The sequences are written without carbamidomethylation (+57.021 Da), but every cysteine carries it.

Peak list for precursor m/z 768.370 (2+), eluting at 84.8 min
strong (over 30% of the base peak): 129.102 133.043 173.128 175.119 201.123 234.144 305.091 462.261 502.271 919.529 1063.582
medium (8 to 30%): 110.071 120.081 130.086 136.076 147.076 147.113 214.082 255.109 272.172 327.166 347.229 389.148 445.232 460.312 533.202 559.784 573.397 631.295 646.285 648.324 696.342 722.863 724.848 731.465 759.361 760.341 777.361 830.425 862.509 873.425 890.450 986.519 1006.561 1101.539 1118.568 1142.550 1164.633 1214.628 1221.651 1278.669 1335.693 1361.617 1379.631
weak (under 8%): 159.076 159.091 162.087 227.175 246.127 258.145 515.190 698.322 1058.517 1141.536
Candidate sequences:
  SGCLDLLEADMRR - 0.99
Mods: only the fixed ones
Molecular formula: C61H106N20O22S2
Calculated mass: 1534.7232 Da
Matched intensity: 39%
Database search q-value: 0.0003
Protein: Regulator of G-protein signaling 9-binding protein (RGS9BP, Q8MJG0)
Observed mass: 1534.725 Da
Residues whose order the peaks leave open: A9-D10, M11-R12
Fragment assignments: [(133.043, "imm(C(cam))"), (175.119, "y1"), (305.091, "b3"), (389.148, "int. CLD"), (445.232, "y3-NH3"), (462.261, "y3"), (502.271, "y8++"), (515.190, "b5-H2O"), (533.202, "b5"), (559.784, "y9++"), (631.295, "y5-NH3"), (646.285, "b6"), (648.324, "y5"), (696.342, "y11++"), (724.848, "y12++"), (760.341, "y6-NH3"), (777.361, "y6"), (873.425, "y7-NH3"), (890.450, "y7"), (1101.539, "y9-NH3"), (1118.568, "y9"), (1214.628, "y10-NH3"), (1361.617, "b12")]

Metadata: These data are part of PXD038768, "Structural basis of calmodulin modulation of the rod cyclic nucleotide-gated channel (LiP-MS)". Sample: Bos taurus. Rod outer segments in LiP buffer, calmodulin titration, 5 min proteinase K or water, boiled, deoxycholate, TCEP/iodoacetamide, trypsin/Lys-C, C18 cleanup; Easy-nLC 1200 C18 120 min gradient, Orbitrap Exploris 480, 41-window DIA; pooled DDA for library. Sample conditions: material: rod outer segment membranes. The protease here was trypsin. Instrument = Orbitrap Exploris 480; fragmentation = HCD.